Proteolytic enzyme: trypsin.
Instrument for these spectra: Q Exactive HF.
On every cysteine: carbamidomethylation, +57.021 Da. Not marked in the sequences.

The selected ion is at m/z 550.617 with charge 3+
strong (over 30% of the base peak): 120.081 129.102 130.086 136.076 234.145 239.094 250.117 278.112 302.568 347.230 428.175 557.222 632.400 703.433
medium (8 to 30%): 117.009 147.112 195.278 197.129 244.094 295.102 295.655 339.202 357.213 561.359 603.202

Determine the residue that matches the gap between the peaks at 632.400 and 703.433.
Here the gap is 71.033, a match for alanine (A) with its residue mass of 71.037.

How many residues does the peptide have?
Length: 15 residues.

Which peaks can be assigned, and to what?
y1 +K	147.11
y2 +S	234.15
y3 +L	347.23
y5 +TL	561.36
y6 +A	632.40
y7 +A	703.43
b2 +NY	278.11
y1-18	129.10
y1-17	130.09
a2	250.12
int. NE	244.09
int. IAAT	357.21
int. PSNE	428.18
int. PSNEE	557.22
immonium Y	136.08

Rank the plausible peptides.
NYPSNEEIAATLLSK (99%)

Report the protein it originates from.
ATP citrate synthase (ASPBRDRAFT_113999, A0A1L9V0K1), residues 179 to 193.

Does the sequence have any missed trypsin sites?
None were missed.

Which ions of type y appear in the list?
y1, y2, y3, y5, y6 and y7.